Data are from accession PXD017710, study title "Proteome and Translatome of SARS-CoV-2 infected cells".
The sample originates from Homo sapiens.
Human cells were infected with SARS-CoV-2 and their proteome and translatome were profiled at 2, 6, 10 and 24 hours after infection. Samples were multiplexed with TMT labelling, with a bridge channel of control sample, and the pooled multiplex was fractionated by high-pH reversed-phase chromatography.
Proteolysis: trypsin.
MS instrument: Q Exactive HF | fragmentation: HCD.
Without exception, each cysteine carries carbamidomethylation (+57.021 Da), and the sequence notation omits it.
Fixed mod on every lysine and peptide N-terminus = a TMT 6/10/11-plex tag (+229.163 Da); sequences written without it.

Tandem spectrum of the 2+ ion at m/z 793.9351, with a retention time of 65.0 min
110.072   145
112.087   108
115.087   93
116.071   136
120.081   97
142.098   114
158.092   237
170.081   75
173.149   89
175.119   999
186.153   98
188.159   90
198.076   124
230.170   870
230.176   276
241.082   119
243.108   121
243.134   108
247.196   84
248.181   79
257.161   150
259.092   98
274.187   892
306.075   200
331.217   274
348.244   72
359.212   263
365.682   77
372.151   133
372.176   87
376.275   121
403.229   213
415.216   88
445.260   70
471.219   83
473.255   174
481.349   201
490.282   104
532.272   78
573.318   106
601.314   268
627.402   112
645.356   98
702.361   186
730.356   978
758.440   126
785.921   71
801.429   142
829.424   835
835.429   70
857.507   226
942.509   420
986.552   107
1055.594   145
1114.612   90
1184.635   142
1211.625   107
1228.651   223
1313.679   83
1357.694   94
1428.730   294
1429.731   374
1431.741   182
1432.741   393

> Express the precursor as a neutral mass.
A neutral mass of 1585.856 Da follows from (m/z − 1.00728) × 2.

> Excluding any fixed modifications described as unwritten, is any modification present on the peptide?
No, there is none to report.

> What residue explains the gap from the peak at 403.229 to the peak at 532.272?
The match is glutamate (E): gap 129.043, residue mass 129.043.

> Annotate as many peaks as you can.
175.119 is y1, 274.187 is y2, 403.229 is y3, 532.272 is y4, 645.356 is y5, 758.440 is y6, 857.507 is y7, 986.552 is y8, 1114.612 is y9, 1228.651 is y10, 359.212 is b1, 473.255 is b2, 601.314 is b3, 730.356 is b4, 829.424 is b5, 942.509 is b6, 1055.594 is b7, 1184.635 is b8, 1313.679 is b9, 158.092 is y1-NH3, 257.161 is y2-NH3, 1211.625 is y10-NH3, 331.217 is a1, 445.260 is a2, 573.318 is a3, 702.361 is a4, 801.429 is a5, 241.082 is internal EE-H2O, 243.108 is internal NQ, 243.134 is internal LE, 259.092 is internal EE, 372.151 is internal NQE, 372.176 is internal LEE, 471.219 is internal NQEV, 112.087 is imm R-NH3, 230.170 is whole tag

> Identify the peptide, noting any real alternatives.
ENQEVILEEVR
Assignment confidence: 99%

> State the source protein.
Sortilin-related receptor (SORL1, Q92673), residues 288 to 298.

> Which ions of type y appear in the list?
y1, y2, y3, y4, y5, y6, y7, y8, y9 and y10.

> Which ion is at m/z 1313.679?
m/z 1313.679 is identified as b9, representing the first 9 residues (ENQEVILEE), charge 1+.